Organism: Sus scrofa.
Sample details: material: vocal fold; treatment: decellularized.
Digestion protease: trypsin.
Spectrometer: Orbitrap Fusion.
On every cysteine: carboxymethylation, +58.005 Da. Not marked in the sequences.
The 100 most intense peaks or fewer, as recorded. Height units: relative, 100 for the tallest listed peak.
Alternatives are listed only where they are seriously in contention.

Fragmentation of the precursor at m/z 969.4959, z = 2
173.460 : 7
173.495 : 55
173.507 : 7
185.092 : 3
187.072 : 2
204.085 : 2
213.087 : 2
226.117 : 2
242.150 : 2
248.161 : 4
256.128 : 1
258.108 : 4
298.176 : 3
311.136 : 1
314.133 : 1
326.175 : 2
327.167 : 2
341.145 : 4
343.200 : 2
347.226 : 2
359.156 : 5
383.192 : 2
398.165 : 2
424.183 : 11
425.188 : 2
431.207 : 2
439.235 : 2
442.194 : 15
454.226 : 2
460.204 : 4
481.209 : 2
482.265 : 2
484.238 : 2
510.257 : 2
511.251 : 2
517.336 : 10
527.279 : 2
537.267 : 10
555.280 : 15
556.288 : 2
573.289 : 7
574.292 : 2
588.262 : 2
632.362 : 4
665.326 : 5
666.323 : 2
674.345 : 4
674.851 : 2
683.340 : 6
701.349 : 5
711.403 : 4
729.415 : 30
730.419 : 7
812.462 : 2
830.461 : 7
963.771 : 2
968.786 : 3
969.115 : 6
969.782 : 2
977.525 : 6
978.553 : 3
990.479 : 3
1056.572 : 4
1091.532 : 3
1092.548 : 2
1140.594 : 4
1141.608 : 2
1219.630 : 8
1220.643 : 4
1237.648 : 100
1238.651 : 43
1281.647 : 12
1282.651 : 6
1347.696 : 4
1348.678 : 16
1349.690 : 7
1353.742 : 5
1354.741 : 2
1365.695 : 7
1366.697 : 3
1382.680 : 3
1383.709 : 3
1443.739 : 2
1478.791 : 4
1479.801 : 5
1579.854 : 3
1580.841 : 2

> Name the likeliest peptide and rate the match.
DAATTLQPYFTPN[Deamidated]GLVTK - firm

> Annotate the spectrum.
| m/z | ion |
|---|---|
| 185.092 | internal PN[Deamidated]-28 |
| 187.072 | b2 |
| 213.087 | internal PN[Deamidated] |
| 226.117 | internal QP |
| 242.150 | internal LQ |
| 248.161 | y2 |
| 258.108 | b3 |
| 311.136 | internal YF |
| 314.133 | internal TPN[Deamidated] |
| 341.145 | b4-18 |
| 343.200 | internal TLQ |
| 347.226 | y3 |
| 359.156 | b4 |
| 383.192 | internal PN[Deamidated]GL |
| 442.194 | b5-18 |
| 460.204 | b5 |
| 482.265 | internal PN[Deamidated]GLV |
| 517.336 | y5 |
| 555.280 | b6-18 |
| 556.288 | b6-18 iso1 |
| 573.289 | b6 |
| 574.292 | b6 iso1 |
| 632.362 | y6 |
| 674.345 | y12-18(2+) |
| 674.851 | y12-18(2+) iso1 |
| 683.340 | b7-18 |
| 701.349 | b7 |
| 711.403 | y7-18 |
| 729.415 | y7 |
| 730.419 | y7 iso1 |
| 812.462 | y8-18 |
| 830.461 | y8 |
| 977.525 | y9 |
| 1140.594 | y10 |
| 1141.608 | y10 iso1 |
| 1219.630 | y11-18 |
| 1220.643 | y11-18 iso1 |
| 1237.648 | y11 |
| 1238.651 | y11 iso1 |
| 1347.696 | y12-18 |
| 1348.678 | y12-17 |
| 1349.690 | y12-17 iso1 |
| 1365.695 | y12 |
| 1366.697 | y12 iso1 |
| 1478.791 | y13 |
| 1479.801 | y13 iso1 |
| 1579.854 | y14 |

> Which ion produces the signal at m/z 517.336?
Assignment for m/z 517.336: y5, i.e. the last 5 residues (GLVTK), charge 1+.

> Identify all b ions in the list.
b2, b3, b4, b5, b6 and b7.

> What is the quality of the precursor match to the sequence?
The theoretical value, m/z 969.4964, yields a relative error of -0.5 ppm.

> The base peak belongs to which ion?
The ion at m/z 1237.648 is y11, corresponding to the last 11 residues (PYFTPNGLVTK), charge 1+.